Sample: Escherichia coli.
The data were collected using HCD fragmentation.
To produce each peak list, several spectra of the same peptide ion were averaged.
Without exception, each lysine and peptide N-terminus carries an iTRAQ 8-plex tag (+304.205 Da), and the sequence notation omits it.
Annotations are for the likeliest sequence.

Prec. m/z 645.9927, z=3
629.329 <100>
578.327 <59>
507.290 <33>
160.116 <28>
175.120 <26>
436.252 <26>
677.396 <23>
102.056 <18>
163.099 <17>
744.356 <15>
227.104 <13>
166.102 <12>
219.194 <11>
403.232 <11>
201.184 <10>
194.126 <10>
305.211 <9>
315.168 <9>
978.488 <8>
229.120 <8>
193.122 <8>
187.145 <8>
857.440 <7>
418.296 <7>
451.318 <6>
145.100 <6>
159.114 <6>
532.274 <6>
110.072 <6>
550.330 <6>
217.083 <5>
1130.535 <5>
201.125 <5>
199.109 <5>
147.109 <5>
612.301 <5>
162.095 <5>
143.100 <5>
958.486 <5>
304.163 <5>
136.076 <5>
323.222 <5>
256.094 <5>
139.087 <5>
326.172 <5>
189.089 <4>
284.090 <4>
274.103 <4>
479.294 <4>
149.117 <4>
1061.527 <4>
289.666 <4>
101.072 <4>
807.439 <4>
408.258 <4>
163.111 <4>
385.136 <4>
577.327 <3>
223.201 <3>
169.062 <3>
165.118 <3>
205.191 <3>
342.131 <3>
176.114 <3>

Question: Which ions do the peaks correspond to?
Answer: 102.056 immonium E; 175.120 y1; 189.089 int. DT-CO; 199.109 int. PE-CO; 201.125 int. VE-CO; 217.083 int. DT; 227.104 int. PE; 229.120 int. VE; 256.094 int. GDT-H2O; 274.103 int. GDT; 304.163 y2; 305.211 whole tag; 315.168 y5++; 326.172 int. LDP; 342.131 int. DPE; 403.232 y3; 408.258 a1; 436.252 b1; 479.294 a2; 507.290 b2; 532.274 y4; 550.330 a3; 578.327 b3; 612.301 y5-NH3; 629.329 y5; 677.396 b4; 744.356 y6; 857.440 y7; 958.486 y8; 978.488 b7; 1061.527 b8-H2O; 1130.535 y10

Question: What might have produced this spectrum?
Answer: MAAVEGDTLDPEVER
P(correct): 0.99